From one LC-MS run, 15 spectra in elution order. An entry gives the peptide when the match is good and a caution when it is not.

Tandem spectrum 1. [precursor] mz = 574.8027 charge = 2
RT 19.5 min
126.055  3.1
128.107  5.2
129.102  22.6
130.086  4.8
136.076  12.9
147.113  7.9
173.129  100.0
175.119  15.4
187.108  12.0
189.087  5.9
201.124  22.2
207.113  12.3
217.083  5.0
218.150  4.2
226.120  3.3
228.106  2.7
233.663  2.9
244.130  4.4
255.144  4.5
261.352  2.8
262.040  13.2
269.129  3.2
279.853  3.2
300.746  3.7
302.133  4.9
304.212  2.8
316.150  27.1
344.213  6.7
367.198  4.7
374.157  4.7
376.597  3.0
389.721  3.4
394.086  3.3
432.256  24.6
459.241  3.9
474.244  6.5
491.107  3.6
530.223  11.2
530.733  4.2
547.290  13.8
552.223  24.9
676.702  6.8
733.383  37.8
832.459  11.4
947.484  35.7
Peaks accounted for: y_1 +R = 175.12; y_3 +KE = 432.26; y_4 +D = 547.29; y_6 +SV = 733.38; y_6²⁺ = 367.20; y_7 +V = 832.46; y_8 +D = 947.48; y_8²⁺ = 474.24; b_2 +SI = 201.12; b_3 +D = 316.15; a_2 = 173.13; int VS = 187.11; int DK = 244.13; int DVS = 302.13
What it could be:
1. SIDVSVDKER selected as M+1 (99%)
PTMs: none
Calculated monoisotopic mass: 1146.5881 Da
Protein match: V-type proton ATPase subunit E (vatE, O00780)
Neutral mass: 1147.591 Da (M+1 peak)
Order not fixed by the main ion series: S1-I2, S5-V6, K8-E9

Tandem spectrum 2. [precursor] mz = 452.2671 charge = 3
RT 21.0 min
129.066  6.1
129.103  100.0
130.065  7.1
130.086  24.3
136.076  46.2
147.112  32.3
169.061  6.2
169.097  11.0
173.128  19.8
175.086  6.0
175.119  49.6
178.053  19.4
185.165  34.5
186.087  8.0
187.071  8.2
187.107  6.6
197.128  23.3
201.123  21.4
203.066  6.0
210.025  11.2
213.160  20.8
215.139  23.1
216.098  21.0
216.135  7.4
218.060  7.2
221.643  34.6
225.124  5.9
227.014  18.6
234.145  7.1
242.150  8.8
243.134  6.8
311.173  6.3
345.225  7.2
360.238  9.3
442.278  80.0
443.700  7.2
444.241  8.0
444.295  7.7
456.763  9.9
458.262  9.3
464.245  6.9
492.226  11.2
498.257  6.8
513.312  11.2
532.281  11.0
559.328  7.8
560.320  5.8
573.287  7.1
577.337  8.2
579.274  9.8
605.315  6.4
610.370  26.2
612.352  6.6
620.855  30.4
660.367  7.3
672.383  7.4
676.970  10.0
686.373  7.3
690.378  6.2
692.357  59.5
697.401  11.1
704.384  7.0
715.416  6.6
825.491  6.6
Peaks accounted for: y_1 +R = 175.12; y_3 +AV = 345.23; y_4 +P = 442.28; y_4²⁺ = 221.64; y_5 +A = 513.31; y_6 +P = 610.37; y_7 +S = 697.40; y_8 +K = 825.49; y_11²⁺ +QSL = 577.34; y_12²⁺ +S = 620.86; b_2 +IS = 201.12; b_9²⁺ = 456.76; b_3-H2O = 311.17; a_2 = 173.13
What it could be:
1. ISQSLKSPAPAVR selected as M+1 (99%)
PTMs: none
Calculated monoisotopic mass: 1352.7776 Da
Protein match: Zinc finger CHCC-type domain-containing protein (DDB_G0267552, Q55GR1)
Neutral mass: 1353.779 Da (M+1 peak)
Order not fixed by the main ion series: Q3-L5, A11-V12

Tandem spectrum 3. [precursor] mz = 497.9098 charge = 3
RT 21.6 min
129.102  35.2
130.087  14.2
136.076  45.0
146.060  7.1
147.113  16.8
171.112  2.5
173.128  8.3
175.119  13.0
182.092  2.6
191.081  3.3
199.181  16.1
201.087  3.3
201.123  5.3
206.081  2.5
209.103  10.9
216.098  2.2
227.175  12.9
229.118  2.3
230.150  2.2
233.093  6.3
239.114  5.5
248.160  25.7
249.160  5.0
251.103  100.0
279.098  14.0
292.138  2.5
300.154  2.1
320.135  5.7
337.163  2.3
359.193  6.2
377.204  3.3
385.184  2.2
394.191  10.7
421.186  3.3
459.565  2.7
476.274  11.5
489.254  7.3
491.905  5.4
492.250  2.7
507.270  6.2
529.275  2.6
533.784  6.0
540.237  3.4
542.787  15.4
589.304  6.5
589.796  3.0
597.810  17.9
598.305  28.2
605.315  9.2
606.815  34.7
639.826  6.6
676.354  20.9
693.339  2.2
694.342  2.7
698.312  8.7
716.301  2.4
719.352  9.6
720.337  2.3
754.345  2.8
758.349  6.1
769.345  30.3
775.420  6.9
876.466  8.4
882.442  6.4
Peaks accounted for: y_1 +K = 147.11; y_2 +T = 248.16; y_3 +E = 377.20; y_4 +V = 476.27; y_5 +E = 605.32; y_6 +A = 676.35; y_7 +V = 775.42; y_8 +T = 876.47; y_9²⁺ +H = 507.27; y_10²⁺ +A = 542.79; y_11²⁺ +Q = 606.82; b_2 +DY = 279.10; b_6 = 716.30; y_1-H2O = 129.10; y_1-NH3 = 130.09; y_2-H2O = 230.15; y_3-H2O = 359.19; y_10-H2O²⁺ = 533.78; y_11-H2O²⁺ = 597.81; y_11-NH3²⁺ = 598.31; a_2 = 251.10; p-NH3³⁺ = 491.91; int VA = 171.11; int TV-CO = 173.13; int AE = 201.09; int TV = 201.12; int AH = 209.10; int EV = 229.12; int HT = 239.11; int VAE = 300.15; int QAH = 337.16; Y immonium = 136.08
What it could be:
1. DYQAHTVAEVETK selected as M+1 (99%)
PTMs: none
Calculated monoisotopic mass: 1489.7049 Da
Protein match: Uncharacterized protein (DDB_G0272502, Q8T268)
Neutral mass: 1490.708 Da (M+1 peak)
Order not fixed by the main ion series: D1-Y2

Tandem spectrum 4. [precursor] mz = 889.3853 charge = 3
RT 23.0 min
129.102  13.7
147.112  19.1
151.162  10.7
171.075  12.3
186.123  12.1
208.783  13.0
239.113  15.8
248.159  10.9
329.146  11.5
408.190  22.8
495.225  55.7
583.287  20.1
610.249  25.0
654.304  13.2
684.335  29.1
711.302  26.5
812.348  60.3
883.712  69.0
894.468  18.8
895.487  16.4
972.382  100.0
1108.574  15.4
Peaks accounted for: y_1 +K = 147.11; y_2 +T = 248.16; y_3 +C(cam) = 408.19; y_4 +S = 495.23; y_5 +D = 610.25; y_6 +T = 711.30; y_7 +T = 812.35; y_8 +C(cam) = 972.38; b_6 = 583.29; b_7 +T = 684.34; b_9 +PI = 894.47; y_1-H2O = 129.10; y_4-H2O²⁺ = 239.11; b_2-H2O = 171.08; int NVD = 329.15
What it could be:
1. STGVTHTPINVDDNNQC(cam)TTDSC(cam)TK selected as M+1 (60%)
2. STGVTHTPIN(deam)VDDNNQC(cam)TTDSC(cam)TK (15%)
3. STGVTHTPINVDDN(deam)NQC(cam)TTDSC(cam)TK (5%)
Protein match: Extracellular matrix protein A (ecmA, Q54YG2)
Neutral mass: 2665.134 Da (M+1 peak)

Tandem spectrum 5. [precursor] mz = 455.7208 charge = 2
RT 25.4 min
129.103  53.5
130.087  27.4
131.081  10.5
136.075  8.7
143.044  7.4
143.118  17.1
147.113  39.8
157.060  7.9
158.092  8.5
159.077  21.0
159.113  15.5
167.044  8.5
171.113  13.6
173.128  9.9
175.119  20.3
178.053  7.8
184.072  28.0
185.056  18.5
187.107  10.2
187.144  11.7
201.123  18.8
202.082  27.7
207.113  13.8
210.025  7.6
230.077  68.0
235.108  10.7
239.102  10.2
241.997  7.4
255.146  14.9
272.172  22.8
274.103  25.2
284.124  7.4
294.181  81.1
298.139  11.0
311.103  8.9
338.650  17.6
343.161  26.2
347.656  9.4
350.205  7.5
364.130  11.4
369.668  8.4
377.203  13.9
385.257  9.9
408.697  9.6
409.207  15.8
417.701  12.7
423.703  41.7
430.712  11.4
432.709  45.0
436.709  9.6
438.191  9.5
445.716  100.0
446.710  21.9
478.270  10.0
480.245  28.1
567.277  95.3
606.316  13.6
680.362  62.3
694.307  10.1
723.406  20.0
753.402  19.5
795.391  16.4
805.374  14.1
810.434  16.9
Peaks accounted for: y_1 +K = 147.11; y_2 +F = 294.18; y_3 +D = 409.21; y_4 +A = 480.25; y_5 +S = 567.28; y_6 +L = 680.36; y_7 +D = 795.39; b_2 +ND = 230.08; b_3 +L = 343.16; y_1-H2O = 129.10; y_1-NH3 = 130.09; a_2 = 202.08; p-NH3²⁺ = 446.71; int SAD = 274.10
What it could be:
1. NDLSADFK selected as M+1 (99%)
PTMs: none
Calculated monoisotopic mass: 908.4240 Da
Protein match: Secreted protein A (p17, O77257)
Neutral mass: 909.427 Da (M+1 peak)
Order not fixed by the main ion series: none

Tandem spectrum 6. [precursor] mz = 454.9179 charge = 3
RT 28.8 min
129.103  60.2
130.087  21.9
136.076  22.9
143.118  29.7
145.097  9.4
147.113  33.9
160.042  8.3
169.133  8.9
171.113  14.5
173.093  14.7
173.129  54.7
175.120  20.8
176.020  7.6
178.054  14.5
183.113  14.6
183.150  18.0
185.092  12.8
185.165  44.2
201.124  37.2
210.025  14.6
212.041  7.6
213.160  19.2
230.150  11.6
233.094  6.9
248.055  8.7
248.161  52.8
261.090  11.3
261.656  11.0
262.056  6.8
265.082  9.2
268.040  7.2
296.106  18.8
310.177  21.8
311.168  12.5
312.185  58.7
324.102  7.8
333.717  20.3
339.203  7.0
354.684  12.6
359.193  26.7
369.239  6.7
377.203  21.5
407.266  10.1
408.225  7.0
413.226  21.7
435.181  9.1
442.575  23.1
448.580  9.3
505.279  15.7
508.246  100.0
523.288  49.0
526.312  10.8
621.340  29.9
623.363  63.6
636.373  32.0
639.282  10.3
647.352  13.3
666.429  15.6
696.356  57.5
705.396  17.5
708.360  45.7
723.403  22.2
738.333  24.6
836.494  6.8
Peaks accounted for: y_1 +K = 147.11; y_2 +T = 248.16; y_3 +E = 377.20; y_4 +M = 508.25; y_5²⁺ +L = 311.17; y_6 +S = 708.36; y_6²⁺ = 354.68; y_1-H2O = 129.10; y_1-NH3 = 130.09; y_2-H2O = 230.15; y_3-H2O = 359.19; b_3-H2O = 339.20; b_5-H2O = 523.29; b_6-H2O = 636.37; b_7-H2O = 723.40; b_8-H2O = 836.49; a_2 = 201.12; p-H2O³⁺ = 448.58
What it could be:
1. EVKPSLSLMETK selected as M+1 (99%)
PTMs: none
Calculated monoisotopic mass: 1360.7272 Da
Protein match: Uncharacterized protein (DDB_G0274407, Q86KA1)
Neutral mass: 1361.732 Da (M+1 peak)
Order not fixed by the main ion series: E1-L6

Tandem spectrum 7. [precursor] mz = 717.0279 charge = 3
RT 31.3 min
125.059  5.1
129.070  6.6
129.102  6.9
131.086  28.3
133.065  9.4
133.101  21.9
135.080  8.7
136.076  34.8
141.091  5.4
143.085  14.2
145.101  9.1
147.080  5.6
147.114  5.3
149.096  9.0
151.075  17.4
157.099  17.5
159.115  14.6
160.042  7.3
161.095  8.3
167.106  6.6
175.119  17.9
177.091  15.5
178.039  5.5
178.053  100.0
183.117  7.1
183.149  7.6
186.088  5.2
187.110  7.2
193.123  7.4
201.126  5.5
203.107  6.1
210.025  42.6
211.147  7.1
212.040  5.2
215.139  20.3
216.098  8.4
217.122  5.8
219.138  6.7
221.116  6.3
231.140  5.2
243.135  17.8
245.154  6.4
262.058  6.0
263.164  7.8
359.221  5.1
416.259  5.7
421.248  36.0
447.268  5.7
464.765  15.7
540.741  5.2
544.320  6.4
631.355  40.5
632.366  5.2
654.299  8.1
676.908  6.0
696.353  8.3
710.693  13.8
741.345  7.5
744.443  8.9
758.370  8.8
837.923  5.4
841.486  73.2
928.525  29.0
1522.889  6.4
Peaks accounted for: y_1 +R = 175.12; y_3 +QI = 416.26; y_4 +Q = 544.32; y_5 +S = 631.36; y_6 +I = 744.44; y_7 +P = 841.49; y_7²⁺ = 421.25; y_8 +S = 928.53; y_8²⁺ = 464.77; b_2 +IE = 243.14; b_7 = 758.37; b_7-NH3 = 741.35; a_2 = 215.14; p-H2O³⁺ = 710.69; Y immonium = 136.08
What it could be:
1. IENTSNVYNGQSPISQQIR selected as M+1 (98%)
PTMs: none
Calculated monoisotopic mass: 2147.0607 Da
Protein match: WD40-like domain-containing protein (DDB_G0289701, Q54H52)
Neutral mass: 2148.062 Da (M+1 peak)
Order not fixed by the main ion series: I1-E2, N3-V7, Y8-Q11, Q17-I18

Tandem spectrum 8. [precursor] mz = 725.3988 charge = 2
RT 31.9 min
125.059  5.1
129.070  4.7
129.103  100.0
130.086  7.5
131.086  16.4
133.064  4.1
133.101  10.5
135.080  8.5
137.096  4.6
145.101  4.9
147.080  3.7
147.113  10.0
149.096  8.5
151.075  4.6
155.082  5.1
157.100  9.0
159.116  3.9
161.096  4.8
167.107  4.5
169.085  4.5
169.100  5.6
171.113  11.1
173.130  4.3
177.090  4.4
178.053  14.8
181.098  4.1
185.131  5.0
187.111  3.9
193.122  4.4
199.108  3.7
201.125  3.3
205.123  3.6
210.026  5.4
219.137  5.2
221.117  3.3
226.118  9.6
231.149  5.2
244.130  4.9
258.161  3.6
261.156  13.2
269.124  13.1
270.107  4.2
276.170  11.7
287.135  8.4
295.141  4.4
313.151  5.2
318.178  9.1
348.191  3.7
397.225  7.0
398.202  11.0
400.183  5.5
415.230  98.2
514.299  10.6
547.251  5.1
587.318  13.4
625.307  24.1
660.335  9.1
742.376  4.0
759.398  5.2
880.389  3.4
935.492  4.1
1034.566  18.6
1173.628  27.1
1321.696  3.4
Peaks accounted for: y_1 +K = 147.11; y_2 +N = 261.16; y_3 +G = 318.18; y_4 +P = 415.23; y_5 +V = 514.30; y_11 = 1173.63; y_11²⁺ = 587.32; b_2 +KF = 276.17; b_8 = 935.49; b_9 +V = 1034.57; y_1-H2O = 129.10; y_1-NH3 = 130.09; y_2-NH3 = 244.13; y_4-NH3 = 398.20; b_2-H2O = 258.16; int PGN = 269.12; int PTN-H2O = 295.14; int PTN = 313.15; int SFL = 348.19; int PTNS = 400.18; int PTNSF = 547.25; int PTNSFL = 660.34
What it could be:
1. KFPTNSFLVPGNK selected as M+1 (99%)
PTMs: none
Calculated monoisotopic mass: 1447.7823 Da
Protein match: RCR-type E3 ubiquitin transferase (DDB_G0284853, Q54P29)
Neutral mass: 1448.783 Da (M+1 peak)
Order not fixed by the main ion series: K1-F2, P3-L8

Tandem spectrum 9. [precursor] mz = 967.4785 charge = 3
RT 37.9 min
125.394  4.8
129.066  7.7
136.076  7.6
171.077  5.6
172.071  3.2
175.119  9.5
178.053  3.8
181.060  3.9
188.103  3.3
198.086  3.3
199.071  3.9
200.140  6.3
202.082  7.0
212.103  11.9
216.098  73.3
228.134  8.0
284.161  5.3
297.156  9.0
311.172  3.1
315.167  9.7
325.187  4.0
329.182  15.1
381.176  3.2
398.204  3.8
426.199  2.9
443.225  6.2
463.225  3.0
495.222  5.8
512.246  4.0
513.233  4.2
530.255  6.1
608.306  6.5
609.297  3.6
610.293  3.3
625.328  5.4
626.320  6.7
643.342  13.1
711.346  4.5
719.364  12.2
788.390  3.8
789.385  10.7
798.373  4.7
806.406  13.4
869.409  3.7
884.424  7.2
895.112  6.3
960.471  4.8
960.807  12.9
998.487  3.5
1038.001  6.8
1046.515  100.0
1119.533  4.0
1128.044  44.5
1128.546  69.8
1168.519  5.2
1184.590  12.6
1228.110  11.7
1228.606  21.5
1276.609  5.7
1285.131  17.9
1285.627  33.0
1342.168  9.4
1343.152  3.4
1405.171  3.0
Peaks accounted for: y_1 +R = 175.12; y_4 +NSS = 463.23; y_5 +F = 610.29; y_6 +T = 711.35; y_7 +S = 798.37; y_8 +A = 869.41; y_11 +NAN = 1168.52; y_13²⁺ +RI = 719.36; y_16²⁺ +SQD = 884.42; y_19²⁺ +PNL = 1046.52; y_20²⁺ +Y = 1128.04; y_21²⁺ +L = 1184.59; y_22²⁺ +S = 1228.11; y_23²⁺ +N = 1285.13; b_2 +TN = 216.10; b_3 +I = 329.18; b_4 +N = 443.23; b_5 +S = 530.26; b_6 +L = 643.34; b_7 +Y = 806.41; y_19-NH3²⁺ = 1038.00; y_20-NH3²⁺ = 1119.53; y_23-NH3²⁺ = 1276.61; b_2-H2O = 198.09; b_2-NH3 = 199.07; b_3-H2O = 311.17; b_4-NH3 = 426.20; b_5-H2O = 512.25; b_5-NH3 = 513.23; b_6-H2O = 625.33; b_6-NH3 = 626.32; b_7-H2O = 788.39; b_7-NH3 = 789.39; a_2 = 188.10; p-H2O³⁺ = 960.47; p-NH3³⁺ = 960.81; int NI-CO = 200.14; int NS = 202.08; int PN = 212.10; int NI = 228.13; int INS-H2O = 297.16; int INS = 315.17; int PNL = 325.19; Y immonium = 136.08; y_20²⁺ 13C = 1128.55; y_22²⁺ 13C = 1228.61; y_23²⁺ 13C = 1285.63
What it could be:
1. TNINSLYPNLSQDRINANASTFNSSR selected as M+3 (99%)
PTMs: none
Calculated monoisotopic mass: 2896.4064 Da
Protein match: Nuclear pore complex protein DDB_G0274915 (DDB_G0274915, Q555D2)
Neutral mass: 2899.414 Da (M+3 peak)
Order not fixed by the main ion series: T1-N2, P8-L10, S11-D13, R14-I15, N16-N18, N23-S25

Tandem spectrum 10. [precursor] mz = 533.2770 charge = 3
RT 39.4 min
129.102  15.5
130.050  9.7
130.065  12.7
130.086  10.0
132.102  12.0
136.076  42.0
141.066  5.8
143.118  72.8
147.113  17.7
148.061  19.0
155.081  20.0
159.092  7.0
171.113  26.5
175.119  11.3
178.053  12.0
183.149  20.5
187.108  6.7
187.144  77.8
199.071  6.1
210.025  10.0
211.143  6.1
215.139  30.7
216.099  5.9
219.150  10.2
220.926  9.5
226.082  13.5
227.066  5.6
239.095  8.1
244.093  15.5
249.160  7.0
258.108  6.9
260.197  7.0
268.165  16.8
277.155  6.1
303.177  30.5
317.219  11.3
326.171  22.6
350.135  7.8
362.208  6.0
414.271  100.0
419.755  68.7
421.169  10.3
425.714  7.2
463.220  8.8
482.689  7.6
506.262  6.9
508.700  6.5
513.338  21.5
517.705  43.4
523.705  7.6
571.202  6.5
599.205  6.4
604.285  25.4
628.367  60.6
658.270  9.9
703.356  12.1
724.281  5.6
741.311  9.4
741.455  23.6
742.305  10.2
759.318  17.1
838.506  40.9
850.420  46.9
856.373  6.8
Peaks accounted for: y_1 +K = 147.11; y_2 +L = 260.20; y_3 +G = 317.22; y_4 +P = 414.27; y_5 +V = 513.34; y_6 +D = 628.37; y_7 +L = 741.46; y_8 +P = 838.51; y_8²⁺ = 419.76; b_2 +GL = 171.11; b_6 = 658.27; b_7 +T = 759.32; b_8 +P = 856.37; y_1-H2O = 129.10; y_1-NH3 = 130.09; b_7-H2O = 741.31; a_2 = 143.12; int PG = 155.08; int PL-CO = 183.15; int PL = 211.14; int EN-CO = 216.10; int EN-H2O = 226.08; int EN = 244.09; int PGL = 268.17; int PLD = 326.17
What it could be:
1. GLENEDTPLDVPGLK selected as M+1 (99%)
PTMs: none
Calculated monoisotopic mass: 1595.8043 Da
Protein match: Nuclear pore complex protein DDB_G0274915 (DDB_G0274915, Q555D2)
Neutral mass: 1596.809 Da (M+1 peak)
Order not fixed by the main ion series: G1-L2, E3-D6

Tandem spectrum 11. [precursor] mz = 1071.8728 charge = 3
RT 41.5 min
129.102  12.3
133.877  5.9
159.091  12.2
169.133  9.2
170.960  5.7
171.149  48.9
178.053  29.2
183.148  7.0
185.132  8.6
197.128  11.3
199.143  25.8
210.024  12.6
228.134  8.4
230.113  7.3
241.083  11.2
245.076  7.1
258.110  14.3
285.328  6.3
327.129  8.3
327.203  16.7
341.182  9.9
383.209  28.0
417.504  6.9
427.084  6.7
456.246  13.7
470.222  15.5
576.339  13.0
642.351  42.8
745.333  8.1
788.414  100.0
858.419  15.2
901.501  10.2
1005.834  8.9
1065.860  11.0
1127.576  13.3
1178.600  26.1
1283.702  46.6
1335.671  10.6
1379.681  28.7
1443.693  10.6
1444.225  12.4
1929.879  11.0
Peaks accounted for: y_5 = 576.34; y_7 +PD = 788.41; y_8 +I = 901.50; y_11 +PVW = 1283.70; y_11²⁺ = 642.35; y_20²⁺ = 1127.58; y_24²⁺ = 1335.67; y_26²⁺ +ES = 1443.69; b_2 +VV = 199.14; b_3 +Q = 327.20; b_4 +E = 456.25; b_7 +SSD = 745.33; b_8 +I = 858.42; b_18 = 1929.88; y_1-H2O = 129.10; a_2 = 171.15; p-NH3³⁺ = 1065.86; int VP-CO = 169.13; int VP = 197.13; int VQ = 228.13; int QE-CO = 230.11; int DE = 245.08; int QE = 258.11; int PDK = 341.18; int PVW = 383.21; int PDKE = 470.22; W immonium = 159.09
What it could be:
1. VVQESSDITNSQLNADEVPVWIPDKEATK selected as M+1 (90%)
PTMs: none
Calculated monoisotopic mass: 3211.5885 Da
Protein match: Pleckstrin domain-containing protein (gxcX, Q86HN1)
Neutral mass: 3212.597 Da (M+1 peak)
Order not fixed by the main ion series: S6-D7, N10-V18, P19-W21, P23-D24, K25-K29

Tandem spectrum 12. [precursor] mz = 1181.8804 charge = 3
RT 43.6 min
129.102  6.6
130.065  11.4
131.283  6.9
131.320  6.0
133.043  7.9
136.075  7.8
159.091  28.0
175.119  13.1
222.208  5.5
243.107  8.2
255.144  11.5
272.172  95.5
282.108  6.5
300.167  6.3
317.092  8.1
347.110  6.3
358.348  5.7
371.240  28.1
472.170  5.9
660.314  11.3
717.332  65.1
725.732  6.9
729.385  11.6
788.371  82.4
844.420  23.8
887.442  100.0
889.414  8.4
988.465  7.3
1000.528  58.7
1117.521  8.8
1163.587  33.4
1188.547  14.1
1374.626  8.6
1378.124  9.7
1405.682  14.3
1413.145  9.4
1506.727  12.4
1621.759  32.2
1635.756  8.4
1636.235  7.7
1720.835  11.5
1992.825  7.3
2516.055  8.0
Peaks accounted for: y_1 +R = 175.12; y_2 +P = 272.17; y_3 +V = 371.24; y_5 +C(cam)E = 660.31; y_6 +G = 717.33; y_7 +A = 788.37; y_8 +V = 887.44; y_9 +I = 1000.53; y_10 +Y = 1163.59; y_12 +NQ = 1405.68; y_13 +T = 1506.73; y_14 +D = 1621.76; y_15 +V = 1720.84; b_3 +NKG = 300.17; b_7 = 729.39; b_8 +D = 844.42; b_10 +GS = 988.47; b_11 +E = 1117.52; b_12 +A = 1188.55; b_13 +W = 1374.63; b_26²⁺ = 1413.15; b_30²⁺ = 1635.76; y_2-NH3 = 255.14; int NQ = 243.11; C(cam) immonium = 133.04; Y immonium = 136.08; W immonium = 159.09
What it could be:
1. NKGTNTIDGSEAWC(cam)SSIVDTNQYIVAGC(cam)EVPR selected as M+2 (99%)
PTMs: carbamidomethylation on C14 and carbamidomethylation on C28
Calculated monoisotopic mass: 3540.6249 Da
Neutral mass: 3542.619 Da (M+2 peak)
Order not fixed by the main ion series: N1-G3, T4-I7, G9-S10, C14-I17, N21-Q22, C28-E29

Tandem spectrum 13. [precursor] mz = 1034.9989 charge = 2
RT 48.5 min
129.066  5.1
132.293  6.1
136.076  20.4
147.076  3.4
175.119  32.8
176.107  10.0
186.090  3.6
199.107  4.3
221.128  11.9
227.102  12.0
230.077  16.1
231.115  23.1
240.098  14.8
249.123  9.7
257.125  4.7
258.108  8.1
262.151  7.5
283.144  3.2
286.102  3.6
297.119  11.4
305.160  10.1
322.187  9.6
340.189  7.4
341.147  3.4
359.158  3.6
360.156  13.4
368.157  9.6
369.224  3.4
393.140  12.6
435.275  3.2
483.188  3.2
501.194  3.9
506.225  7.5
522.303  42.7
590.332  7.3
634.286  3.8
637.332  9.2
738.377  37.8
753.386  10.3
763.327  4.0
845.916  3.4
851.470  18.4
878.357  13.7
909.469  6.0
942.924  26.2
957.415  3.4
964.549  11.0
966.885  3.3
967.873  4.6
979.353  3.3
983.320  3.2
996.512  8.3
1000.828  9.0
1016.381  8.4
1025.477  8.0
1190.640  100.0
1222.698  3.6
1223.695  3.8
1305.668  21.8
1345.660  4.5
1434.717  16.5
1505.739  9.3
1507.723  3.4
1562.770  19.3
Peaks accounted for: y_1 +R = 175.12; y_2 +F = 322.19; y_3 +I = 435.28; y_4 +S = 522.30; y_5 +D = 637.33; y_6 +T = 738.38; y_7 +I = 851.47; y_8 +L = 964.55; y_10 +PE = 1190.64; y_11 +D = 1305.67; y_12 +E = 1434.72; y_13 +A = 1505.74; y_13²⁺ = 753.39; y_14 +G = 1562.77; y_15²⁺ +Q = 845.92; b_2 +FT = 249.12; b_4 +EQ = 506.23; b_6 +GA = 634.29; b_7 +E = 763.33; b_8 +D = 878.36; y_2-NH3 = 305.16; b_2-H2O = 231.12; b_3-H2O = 360.16; a_2 = 221.13; p-H2O²⁺ = 1025.48; int GA = 129.07; int PE-CO = 199.11; int PE = 227.10; int EQ-H2O = 240.10; int QGA = 257.13; int EQ = 258.11; int PEL = 340.19; int TEQ-H2O = 341.15; int TEQ = 359.16
What it could be:
1. FTEQGAEDPELITDSIFR selected as M+1 (99%)
PTMs: none
Calculated monoisotopic mass: 2066.9797 Da
Protein match: Calcium-binding protein 2 (cbp2, P54653)
Neutral mass: 2067.983 Da (M+1 peak)
Order not fixed by the main ion series: F1-T2, P9-E10

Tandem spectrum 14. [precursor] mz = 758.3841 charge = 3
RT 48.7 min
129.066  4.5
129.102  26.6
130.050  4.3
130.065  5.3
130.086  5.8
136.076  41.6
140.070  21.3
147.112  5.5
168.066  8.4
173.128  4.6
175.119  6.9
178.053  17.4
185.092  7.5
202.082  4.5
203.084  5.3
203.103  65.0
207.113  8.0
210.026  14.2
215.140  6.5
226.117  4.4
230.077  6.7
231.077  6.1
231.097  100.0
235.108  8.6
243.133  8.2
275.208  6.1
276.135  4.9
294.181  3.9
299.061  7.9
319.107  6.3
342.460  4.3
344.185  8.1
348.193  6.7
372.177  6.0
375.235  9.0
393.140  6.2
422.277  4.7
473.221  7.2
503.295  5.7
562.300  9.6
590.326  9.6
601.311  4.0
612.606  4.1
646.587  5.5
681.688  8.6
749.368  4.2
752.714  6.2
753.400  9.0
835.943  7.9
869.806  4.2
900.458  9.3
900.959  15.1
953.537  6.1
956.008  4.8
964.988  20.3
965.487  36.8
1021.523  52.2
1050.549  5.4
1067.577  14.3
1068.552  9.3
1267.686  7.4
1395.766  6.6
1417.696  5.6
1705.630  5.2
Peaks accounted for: y_1 +K = 147.11; y_2 +K = 275.21; y_3 +F = 422.28; y_6 +TTE = 753.40; y_8 +SL = 953.54; y_9 +N = 1067.58; y_11 +SI = 1267.69; y_12 +Q = 1395.77; y_14²⁺ +FQ = 835.94; y_15²⁺ +E = 900.46; y_16²⁺ +E = 964.99; y_17²⁺ +I = 1021.52; b_2 +TE = 231.10; b_3 +I = 344.19; b_4 +E = 473.22; y_1-H2O = 129.10; y_1-NH3 = 130.09; y_9-NH3 = 1050.55; a_2 = 203.10; int NS = 202.08; int LT = 215.14; int EI = 243.13; int FQ = 276.14; int EIE = 372.18; y_15²⁺ 13C = 900.96; y_16²⁺ 13C = 965.49
What it could be:
1. TEIEEFQQSINSLTTEFKK selected as M+1 (99%)
PTMs: none
Calculated monoisotopic mass: 2271.1271 Da
Protein match: WD40-like domain-containing protein (DDB_G0289701, Q54H52)
Neutral mass: 2272.130 Da (M+1 peak)
Order not fixed by the main ion series: T1-E2, F6-Q7, S9-I10, S12-L13, T14-E16

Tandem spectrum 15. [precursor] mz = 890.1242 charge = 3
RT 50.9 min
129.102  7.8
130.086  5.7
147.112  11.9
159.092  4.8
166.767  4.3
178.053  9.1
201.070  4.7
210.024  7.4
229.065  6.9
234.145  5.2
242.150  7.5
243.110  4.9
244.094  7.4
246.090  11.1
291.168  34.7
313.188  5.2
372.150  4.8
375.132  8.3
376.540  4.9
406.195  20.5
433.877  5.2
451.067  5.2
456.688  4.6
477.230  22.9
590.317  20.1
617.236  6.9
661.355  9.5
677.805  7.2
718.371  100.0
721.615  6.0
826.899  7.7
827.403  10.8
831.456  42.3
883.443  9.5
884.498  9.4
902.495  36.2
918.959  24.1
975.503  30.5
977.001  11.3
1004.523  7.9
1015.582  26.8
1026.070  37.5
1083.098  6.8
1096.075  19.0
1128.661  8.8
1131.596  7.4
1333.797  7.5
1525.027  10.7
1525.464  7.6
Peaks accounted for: y_1 +K = 147.11; y_2 +S = 234.15; y_3 +G = 291.17; y_4 +D = 406.20; y_5 +A = 477.23; y_6 +I = 590.32; y_7 +A = 661.36; y_8 +G = 718.37; y_9 +L = 831.46; y_10 +A = 902.50; y_11 +L = 1015.58; y_12 +I = 1128.66; y_18²⁺ = 884.50; y_20²⁺ +PW = 1026.07; y_21²⁺ +N = 1083.10; b_2 +MN = 246.09; b_3 +E = 375.13; b_5 +QN = 617.24; b_14²⁺ = 826.90; b_15²⁺ +L = 883.44; b_16²⁺ +A = 918.96; b_17²⁺ +L = 975.50; b_20²⁺ +GAI = 1096.08; b_21²⁺ +A = 1131.60; y_1-H2O = 129.10; y_1-NH3 = 130.09; b_2-NH3 = 229.07; int ALG = 242.15; int QN = 243.11; int NE = 244.09; int ALGA = 313.19; int NEQ = 372.15; W immonium = 159.09; b_14²⁺ 13C = 827.40
What it could be:
1. MNEQNPWPVRESAILALGAIADGSK selected as M+1 (99%)
PTMs: none
Calculated monoisotopic mass: 2666.3486 Da
Protein match: Transportin (tnpo, Q55CQ7)
Neutral mass: 2667.351 Da (M+1 peak)
Order not fixed by the main ion series: M1-N2, P6-W7, P8-A13

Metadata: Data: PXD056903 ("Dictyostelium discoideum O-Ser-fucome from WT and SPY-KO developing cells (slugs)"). The origin of the sample is Dictyostelium discoideum. The enzyme used for digestion was trypsin. How were the spectra acquired? On Q Exactive Plus, using HCD.